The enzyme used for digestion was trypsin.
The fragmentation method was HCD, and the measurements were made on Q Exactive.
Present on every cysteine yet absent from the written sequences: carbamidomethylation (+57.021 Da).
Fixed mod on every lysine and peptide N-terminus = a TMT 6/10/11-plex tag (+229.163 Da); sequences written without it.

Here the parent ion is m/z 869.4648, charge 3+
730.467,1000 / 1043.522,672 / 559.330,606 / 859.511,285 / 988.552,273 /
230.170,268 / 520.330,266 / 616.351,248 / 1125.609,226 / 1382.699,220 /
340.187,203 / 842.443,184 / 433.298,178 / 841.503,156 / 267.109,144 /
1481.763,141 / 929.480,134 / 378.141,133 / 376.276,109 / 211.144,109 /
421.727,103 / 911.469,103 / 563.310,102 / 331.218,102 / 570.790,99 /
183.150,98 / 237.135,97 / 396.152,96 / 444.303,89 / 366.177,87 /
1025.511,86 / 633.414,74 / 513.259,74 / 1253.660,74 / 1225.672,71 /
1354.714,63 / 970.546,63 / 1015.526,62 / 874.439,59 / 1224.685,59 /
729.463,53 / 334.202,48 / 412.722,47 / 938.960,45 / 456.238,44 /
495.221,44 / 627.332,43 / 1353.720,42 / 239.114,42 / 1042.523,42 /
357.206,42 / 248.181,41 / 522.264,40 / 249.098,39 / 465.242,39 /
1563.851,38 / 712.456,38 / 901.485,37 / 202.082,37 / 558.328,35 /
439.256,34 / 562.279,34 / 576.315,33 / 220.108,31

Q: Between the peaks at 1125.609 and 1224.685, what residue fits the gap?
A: For a gap of 99.076, the match is valine (V), with residue mass 99.068.

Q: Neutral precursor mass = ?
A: Taking the proton mass 1.00728 off the m/z and then multiplying by 3 gives 2605.373 Da.

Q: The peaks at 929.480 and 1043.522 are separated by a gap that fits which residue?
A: Peak-to-peak difference 114.042; matches asparagine (N), residue mass 114.043.

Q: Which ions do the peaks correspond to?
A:
internal PL-CO 183.150
internal SN 202.082
internal PL 211.144
cleaved tag 230.170
internal VH 237.135
internal HE-CO 239.114
internal HE-H2O 249.098
internal HE 267.109
b1 331.218
internal PLE 340.187
internal EVH 366.177
y1 376.276
internal HEE-H2O 378.141
internal HEE 396.152
y2 433.298
internal PLEV 439.256
b2 444.303
internal EVHE 495.221
y3 520.330
b3 559.330
y8²⁺ 563.310
internal PLEVH 576.315
b4 616.351
y4 633.414
y5-H2O 712.456
y5 730.467
y6-H2O 841.503
b6 842.443
y6 859.511
b14²⁺ 874.439
a7 901.485
b7-H2O 911.469
b7 929.480
b15²⁺ 938.960
y7-H2O 970.546
y7 988.552
y17-H2O²⁺ 1015.526
b8-H2O 1025.511
b8 1043.522
y8 1125.609
y9 1224.685
a10 1225.672
b10 1253.660
y10 1353.720
a11 1354.714
b11 1382.699
b12 1481.763
y12 1563.851

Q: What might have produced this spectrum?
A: TLDGPESNPLEVHEEPLSGK (prob. 0.99)

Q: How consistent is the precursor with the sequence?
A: By calculation the m/z is 869.4620, which means an error of +3.2 ppm.

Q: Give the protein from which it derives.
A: Raftlin (RFTN1, Q14699), residues 257 to 276.

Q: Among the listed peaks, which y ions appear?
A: y1, y2, y3, y4, y5, y6, y7, y8, y9, y10 and y12.